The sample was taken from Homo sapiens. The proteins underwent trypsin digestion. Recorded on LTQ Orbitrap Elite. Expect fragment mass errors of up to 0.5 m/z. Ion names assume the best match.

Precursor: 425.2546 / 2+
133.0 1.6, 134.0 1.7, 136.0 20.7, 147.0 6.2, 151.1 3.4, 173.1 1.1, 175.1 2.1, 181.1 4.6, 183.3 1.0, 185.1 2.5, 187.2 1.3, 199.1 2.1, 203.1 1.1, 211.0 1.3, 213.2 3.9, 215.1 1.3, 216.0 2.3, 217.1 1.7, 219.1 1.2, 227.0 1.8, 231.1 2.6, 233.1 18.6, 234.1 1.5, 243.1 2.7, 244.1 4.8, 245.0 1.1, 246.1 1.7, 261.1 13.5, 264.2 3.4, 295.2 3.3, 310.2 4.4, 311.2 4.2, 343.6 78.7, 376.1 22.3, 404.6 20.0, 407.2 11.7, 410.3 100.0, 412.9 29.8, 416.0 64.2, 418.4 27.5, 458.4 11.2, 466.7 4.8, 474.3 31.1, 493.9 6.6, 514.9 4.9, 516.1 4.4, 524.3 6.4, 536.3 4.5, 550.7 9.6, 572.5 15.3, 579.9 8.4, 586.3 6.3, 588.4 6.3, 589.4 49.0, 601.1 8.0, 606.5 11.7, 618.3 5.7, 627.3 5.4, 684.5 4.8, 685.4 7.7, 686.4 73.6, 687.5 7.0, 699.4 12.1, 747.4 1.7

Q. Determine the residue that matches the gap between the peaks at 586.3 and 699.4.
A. Gap of 113.1 observed, consistent with residue mass 113.1 for leucine or isoleucine (L/I).

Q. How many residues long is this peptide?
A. Number of residues: 7.

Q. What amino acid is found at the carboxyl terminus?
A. Lysine, symbol K.

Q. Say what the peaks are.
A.
- y1, 151.1
- y2, 264.2
- y4, 474.3
- y5, 589.4
- y5²⁺, 295.2
- y6, 686.4
- y6²⁺, 343.6
- b2, 261.1
- b3, 376.1
- b5, 586.3
- b6, 699.4
- b2-H2O, 243.1
- a2, 233.1
- precursor-H2O²⁺, 416.0
- y6 iso1, 687.5

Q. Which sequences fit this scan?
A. YPDPLIK(+4.03)
Posterior probability: 0.98